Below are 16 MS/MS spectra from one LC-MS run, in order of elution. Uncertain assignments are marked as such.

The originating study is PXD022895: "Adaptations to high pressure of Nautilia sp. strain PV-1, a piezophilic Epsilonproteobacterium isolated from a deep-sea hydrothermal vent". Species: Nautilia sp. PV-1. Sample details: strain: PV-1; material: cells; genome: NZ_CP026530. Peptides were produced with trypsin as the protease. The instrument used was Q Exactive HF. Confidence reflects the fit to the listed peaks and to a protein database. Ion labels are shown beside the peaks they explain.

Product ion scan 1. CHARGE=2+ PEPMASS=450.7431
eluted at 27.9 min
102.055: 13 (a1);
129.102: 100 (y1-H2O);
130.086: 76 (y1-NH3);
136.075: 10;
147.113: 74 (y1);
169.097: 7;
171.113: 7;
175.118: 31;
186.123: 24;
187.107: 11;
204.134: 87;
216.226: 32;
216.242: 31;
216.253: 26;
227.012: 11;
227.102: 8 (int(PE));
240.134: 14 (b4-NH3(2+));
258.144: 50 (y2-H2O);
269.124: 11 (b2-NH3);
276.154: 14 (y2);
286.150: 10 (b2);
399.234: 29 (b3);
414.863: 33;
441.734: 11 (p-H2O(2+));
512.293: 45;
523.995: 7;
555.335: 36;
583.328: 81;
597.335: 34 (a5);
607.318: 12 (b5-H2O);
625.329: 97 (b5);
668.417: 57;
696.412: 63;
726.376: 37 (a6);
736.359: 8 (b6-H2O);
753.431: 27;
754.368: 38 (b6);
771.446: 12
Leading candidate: ERLPEEK (prob. 85%)
Modified residues: none | Measured neutral mass: 899.472 Da
Likely also present: RIQNAIGK/2 at m/z 450.27, with y2 204.134, b4 512.293, b5 583.328, b6 696.412, b7 753.431

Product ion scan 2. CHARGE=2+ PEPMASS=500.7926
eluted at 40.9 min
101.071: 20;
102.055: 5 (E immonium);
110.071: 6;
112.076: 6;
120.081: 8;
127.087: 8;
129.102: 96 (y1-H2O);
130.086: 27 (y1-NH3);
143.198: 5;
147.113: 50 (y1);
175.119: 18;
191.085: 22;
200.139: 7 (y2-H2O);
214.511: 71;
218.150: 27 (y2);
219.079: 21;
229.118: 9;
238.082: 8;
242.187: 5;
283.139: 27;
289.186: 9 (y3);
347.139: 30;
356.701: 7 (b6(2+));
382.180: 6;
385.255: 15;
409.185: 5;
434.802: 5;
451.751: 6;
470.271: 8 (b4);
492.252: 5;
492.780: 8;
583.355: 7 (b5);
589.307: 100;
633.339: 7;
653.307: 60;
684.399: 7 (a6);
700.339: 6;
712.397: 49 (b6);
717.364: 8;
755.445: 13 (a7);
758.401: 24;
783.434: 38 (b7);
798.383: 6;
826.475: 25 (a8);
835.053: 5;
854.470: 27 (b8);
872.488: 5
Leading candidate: RLAEIEAAK (prob. 90%)
Modified residues: none | Measured neutral mass: 999.571 Da

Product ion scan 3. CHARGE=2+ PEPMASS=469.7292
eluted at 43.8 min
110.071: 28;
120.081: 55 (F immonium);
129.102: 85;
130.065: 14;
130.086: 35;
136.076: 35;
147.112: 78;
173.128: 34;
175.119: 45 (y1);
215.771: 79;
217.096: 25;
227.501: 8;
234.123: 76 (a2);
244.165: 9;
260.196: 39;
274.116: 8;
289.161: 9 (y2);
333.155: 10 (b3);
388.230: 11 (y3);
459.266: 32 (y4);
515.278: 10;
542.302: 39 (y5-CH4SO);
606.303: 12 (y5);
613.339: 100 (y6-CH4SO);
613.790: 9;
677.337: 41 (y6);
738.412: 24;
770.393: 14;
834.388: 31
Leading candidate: NFAM[Oxidation]AVNR (prob. 95%)
Modified residues: oxidation on M4 | Measured neutral mass: 937.444 Da

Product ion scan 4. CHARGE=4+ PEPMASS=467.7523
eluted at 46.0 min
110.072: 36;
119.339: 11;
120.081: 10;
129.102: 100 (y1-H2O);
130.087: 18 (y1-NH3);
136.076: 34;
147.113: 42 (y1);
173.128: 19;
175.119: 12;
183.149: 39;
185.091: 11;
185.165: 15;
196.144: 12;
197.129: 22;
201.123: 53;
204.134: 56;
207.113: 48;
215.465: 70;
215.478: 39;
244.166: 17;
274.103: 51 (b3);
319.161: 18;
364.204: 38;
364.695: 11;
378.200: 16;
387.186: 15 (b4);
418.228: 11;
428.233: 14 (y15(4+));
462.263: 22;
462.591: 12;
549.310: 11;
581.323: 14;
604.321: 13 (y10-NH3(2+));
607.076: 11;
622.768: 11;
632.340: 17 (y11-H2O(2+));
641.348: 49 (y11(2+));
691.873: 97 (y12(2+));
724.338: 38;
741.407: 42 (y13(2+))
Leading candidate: TGDIVTGQVRPPKDQEK (prob. 90%)
Modified residues: none | Measured neutral mass: 1866.980 Da

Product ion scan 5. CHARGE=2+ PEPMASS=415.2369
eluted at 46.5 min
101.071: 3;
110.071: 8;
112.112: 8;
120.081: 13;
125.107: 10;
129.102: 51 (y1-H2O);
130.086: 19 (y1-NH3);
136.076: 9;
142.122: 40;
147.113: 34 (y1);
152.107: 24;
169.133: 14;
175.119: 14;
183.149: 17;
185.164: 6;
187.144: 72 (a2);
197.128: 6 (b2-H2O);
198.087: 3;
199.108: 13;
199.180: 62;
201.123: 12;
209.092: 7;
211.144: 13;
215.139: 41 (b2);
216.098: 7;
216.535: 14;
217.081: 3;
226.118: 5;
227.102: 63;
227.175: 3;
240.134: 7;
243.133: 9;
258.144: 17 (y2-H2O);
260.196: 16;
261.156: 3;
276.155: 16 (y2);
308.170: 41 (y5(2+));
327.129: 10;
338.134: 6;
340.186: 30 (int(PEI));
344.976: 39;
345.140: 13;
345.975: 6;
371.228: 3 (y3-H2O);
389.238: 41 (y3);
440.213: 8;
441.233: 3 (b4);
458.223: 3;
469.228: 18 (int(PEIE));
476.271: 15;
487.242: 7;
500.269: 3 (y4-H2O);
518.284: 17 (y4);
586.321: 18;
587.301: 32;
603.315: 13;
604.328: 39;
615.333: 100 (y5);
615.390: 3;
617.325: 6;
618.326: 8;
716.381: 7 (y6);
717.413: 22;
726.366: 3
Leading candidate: LTPEIEK (prob. 95%)
Modified residues: none | Measured neutral mass: 828.459 Da

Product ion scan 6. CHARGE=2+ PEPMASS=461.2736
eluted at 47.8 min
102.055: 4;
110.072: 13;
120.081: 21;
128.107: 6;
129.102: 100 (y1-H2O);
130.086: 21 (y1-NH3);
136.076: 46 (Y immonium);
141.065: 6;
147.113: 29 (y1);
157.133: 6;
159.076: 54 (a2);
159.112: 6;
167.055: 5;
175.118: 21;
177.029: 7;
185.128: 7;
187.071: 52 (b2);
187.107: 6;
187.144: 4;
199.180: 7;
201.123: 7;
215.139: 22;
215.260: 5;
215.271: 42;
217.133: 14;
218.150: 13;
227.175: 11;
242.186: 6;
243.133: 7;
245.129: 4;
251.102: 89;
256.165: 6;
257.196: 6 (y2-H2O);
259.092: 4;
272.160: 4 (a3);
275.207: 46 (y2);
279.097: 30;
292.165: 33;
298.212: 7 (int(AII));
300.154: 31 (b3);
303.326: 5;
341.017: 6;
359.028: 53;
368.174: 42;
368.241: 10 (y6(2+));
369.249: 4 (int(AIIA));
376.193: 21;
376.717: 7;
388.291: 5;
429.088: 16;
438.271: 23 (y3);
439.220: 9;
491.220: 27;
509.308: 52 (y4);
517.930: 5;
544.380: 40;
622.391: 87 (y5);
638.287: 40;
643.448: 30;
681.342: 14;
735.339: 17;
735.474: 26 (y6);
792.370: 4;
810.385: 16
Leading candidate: DAIIAYKK (prob. 95%)
Modified residues: none | Measured neutral mass: 920.533 Da

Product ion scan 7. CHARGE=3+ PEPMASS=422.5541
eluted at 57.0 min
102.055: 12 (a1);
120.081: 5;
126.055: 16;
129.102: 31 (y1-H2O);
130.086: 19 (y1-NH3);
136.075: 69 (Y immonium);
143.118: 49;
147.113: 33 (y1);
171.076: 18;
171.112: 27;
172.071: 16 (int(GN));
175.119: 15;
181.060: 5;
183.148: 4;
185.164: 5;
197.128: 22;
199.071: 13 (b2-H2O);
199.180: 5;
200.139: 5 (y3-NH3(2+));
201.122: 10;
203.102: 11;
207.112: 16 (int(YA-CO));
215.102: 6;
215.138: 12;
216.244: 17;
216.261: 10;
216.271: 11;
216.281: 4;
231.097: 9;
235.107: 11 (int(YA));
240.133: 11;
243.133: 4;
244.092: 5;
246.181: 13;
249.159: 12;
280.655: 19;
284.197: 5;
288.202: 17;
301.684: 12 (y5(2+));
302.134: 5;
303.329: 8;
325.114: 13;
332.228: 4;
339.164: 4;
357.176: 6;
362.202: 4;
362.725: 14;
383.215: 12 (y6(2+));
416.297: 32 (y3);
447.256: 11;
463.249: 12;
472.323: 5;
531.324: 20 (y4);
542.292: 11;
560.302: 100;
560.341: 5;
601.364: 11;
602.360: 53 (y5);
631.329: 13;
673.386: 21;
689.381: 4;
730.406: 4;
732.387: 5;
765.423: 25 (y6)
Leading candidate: ESGNIYADLRK (prob. 90%)
Modified residues: none | Measured neutral mass: 1264.640 Da

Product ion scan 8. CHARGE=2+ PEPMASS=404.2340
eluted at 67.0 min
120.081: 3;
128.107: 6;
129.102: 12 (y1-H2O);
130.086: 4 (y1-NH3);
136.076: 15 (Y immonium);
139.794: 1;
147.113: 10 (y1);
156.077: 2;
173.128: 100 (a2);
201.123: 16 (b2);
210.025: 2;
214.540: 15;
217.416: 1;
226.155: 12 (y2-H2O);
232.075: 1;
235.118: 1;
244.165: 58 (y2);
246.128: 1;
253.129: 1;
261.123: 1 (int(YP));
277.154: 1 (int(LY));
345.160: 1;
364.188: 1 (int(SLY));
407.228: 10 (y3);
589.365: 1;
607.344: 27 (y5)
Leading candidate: SISLYPK (prob. 65%)
Measured neutral mass: 806.453 Da

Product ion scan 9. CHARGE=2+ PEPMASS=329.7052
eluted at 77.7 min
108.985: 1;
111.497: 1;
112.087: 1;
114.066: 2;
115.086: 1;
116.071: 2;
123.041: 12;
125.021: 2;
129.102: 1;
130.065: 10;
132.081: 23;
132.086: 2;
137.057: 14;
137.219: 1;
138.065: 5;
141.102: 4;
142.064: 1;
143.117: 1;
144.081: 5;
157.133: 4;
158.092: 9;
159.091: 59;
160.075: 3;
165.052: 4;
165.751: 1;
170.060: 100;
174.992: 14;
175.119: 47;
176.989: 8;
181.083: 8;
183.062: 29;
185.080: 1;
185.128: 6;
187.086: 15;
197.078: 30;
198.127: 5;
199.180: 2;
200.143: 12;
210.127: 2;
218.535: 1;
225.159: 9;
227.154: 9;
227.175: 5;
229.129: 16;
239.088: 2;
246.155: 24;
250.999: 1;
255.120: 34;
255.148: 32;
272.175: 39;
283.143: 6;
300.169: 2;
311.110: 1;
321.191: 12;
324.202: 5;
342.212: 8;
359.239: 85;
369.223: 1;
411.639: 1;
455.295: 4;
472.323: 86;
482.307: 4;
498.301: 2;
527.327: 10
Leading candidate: unknown
Measured neutral mass: 657.396 Da

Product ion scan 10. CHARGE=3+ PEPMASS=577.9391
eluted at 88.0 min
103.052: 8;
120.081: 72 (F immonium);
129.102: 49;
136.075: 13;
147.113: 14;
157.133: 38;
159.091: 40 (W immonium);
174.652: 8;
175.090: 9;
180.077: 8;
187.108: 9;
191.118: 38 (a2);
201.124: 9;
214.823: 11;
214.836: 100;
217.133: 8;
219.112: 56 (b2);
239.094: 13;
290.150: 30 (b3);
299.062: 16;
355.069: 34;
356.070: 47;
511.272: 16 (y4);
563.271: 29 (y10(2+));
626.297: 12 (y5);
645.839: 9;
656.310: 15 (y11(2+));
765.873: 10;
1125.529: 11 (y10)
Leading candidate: FAAMWGTNNIDHQAR (prob. 90%)
Modified residues: none | Measured neutral mass: 1730.795 Da

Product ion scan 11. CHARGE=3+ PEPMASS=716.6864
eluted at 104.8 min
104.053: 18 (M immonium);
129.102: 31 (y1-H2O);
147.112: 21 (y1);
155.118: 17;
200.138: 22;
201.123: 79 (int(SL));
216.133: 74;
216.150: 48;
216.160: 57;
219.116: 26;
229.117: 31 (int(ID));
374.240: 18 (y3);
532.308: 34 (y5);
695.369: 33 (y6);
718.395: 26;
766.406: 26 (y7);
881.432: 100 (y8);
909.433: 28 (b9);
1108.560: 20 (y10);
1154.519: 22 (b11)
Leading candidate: AALHSLNDSMNIDAYGTNIK (prob. 90%)
Modified residues: none | Measured neutral mass: 2147.037 Da

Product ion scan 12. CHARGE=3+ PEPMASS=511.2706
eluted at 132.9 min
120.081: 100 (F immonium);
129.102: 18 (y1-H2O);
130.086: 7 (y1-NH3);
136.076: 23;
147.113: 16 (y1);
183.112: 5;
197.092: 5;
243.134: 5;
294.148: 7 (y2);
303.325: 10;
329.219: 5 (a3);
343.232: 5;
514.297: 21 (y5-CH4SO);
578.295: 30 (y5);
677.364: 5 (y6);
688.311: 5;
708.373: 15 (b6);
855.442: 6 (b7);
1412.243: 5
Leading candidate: DKLFGFFVGQVM[Oxidation]K (prob. 90%)
Modified residues: oxidation on M12 | Measured neutral mass: 1530.790 Da

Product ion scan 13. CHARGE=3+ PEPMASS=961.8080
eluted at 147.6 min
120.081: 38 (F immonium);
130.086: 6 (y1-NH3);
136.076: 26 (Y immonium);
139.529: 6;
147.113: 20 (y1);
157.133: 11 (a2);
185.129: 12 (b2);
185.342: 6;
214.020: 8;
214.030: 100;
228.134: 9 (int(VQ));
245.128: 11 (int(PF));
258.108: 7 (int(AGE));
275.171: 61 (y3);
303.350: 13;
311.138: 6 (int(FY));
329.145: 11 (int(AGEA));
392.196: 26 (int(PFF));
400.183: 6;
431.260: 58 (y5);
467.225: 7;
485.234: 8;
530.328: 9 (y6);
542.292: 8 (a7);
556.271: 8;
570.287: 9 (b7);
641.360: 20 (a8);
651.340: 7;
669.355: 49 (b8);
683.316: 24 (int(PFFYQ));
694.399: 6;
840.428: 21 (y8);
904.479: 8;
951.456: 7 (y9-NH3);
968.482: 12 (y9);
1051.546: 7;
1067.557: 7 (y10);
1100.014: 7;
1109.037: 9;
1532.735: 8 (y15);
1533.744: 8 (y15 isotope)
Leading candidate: ALAGEAGVPFFYQSGSSFVQM[Oxidation]YVGVGAK (prob. 90%)
Modified residues: oxidation on M21 | Measured neutral mass: 2882.402 Da

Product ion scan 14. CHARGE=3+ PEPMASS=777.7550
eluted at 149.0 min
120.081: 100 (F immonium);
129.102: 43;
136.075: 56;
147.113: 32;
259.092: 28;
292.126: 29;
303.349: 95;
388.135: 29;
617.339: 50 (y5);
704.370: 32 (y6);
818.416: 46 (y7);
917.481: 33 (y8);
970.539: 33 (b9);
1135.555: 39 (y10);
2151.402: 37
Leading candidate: KPVITATQMLLSMVNSPFPTR (prob. 90%)
Modified residues: none | Measured neutral mass: 2330.243 Da

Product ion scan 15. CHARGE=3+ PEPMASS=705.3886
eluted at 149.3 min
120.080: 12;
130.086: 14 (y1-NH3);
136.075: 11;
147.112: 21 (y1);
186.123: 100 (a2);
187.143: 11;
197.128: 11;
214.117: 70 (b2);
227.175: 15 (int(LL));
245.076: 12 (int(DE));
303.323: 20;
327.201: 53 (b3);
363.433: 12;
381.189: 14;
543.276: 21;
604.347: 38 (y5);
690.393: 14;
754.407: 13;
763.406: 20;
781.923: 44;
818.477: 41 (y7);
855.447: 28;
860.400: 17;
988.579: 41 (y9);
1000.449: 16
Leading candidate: NVLLVDEGANTGLTLLC[Carbamidomethyl]AIK (prob. 90%)
Modified residues: carbamidomethylation on C17 | Measured neutral mass: 2113.144 Da

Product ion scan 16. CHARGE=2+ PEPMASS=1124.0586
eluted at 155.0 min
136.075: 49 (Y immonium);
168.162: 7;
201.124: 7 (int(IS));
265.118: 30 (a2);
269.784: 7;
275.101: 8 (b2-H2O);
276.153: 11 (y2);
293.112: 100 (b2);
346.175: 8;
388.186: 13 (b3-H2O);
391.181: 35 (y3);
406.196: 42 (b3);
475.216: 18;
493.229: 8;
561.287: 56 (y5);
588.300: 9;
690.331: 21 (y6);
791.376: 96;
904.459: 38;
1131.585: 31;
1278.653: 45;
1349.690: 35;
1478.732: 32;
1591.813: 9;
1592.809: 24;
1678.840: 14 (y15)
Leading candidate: EYLYTLEAFNLISEGIDEK (prob. 90%)
Modified residues: none | Measured neutral mass: 2246.103 Da